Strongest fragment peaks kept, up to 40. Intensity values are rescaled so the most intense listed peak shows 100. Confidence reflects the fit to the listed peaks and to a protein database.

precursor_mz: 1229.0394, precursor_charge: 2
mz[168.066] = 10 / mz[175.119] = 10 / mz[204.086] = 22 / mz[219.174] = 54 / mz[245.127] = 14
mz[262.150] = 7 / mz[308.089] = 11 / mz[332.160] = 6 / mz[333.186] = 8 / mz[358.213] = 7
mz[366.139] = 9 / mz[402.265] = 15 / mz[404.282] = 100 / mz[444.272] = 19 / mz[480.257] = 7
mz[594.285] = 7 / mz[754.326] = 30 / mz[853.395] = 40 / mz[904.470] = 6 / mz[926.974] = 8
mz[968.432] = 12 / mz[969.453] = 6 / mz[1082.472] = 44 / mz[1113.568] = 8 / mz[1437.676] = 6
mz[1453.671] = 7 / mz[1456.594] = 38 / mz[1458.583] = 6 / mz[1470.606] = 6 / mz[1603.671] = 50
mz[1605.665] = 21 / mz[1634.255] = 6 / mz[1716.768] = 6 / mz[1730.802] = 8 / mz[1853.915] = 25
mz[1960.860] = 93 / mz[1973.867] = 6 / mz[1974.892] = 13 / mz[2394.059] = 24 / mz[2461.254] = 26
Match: FTTM(ox)PFLFC(cam)N(deam)VNDVC(cam)NFASR [95%]
Mods: oxidation on M4, carbamidomethylation on C9, deamidation on N10 and carbamidomethylation on C15; Precursor error: +1.8 ppm; Explained intensity: 46%; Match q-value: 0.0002; Species: Homo sapiens; Order taken from the database: F1-M4, P5-F6, C9-V11, C15-N16
Peak assignments:
y1+: 175.119
y2-NH3+: 245.127
y2+: 262.150
b3-H2O+: 332.160
y3+: 333.186
internal PFL: 358.213
y4+: 480.257
y6+: 754.326
y7+: 853.395
y8+: 968.432
y9+: 1082.472
y12+: 1456.594
y13+: 1603.671
y14+: 1716.768
y16+: 1960.860

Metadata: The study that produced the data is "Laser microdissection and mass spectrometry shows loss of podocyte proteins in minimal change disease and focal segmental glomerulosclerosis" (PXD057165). The sample was taken from Homo sapiens. Sample details: material: kidney glomeruli (laser-microdissected, FFPE biopsy); clinical group: primary focal segmental glomerulosclerosis. Protease for the digest: trypsin. MS used: Q Exactive.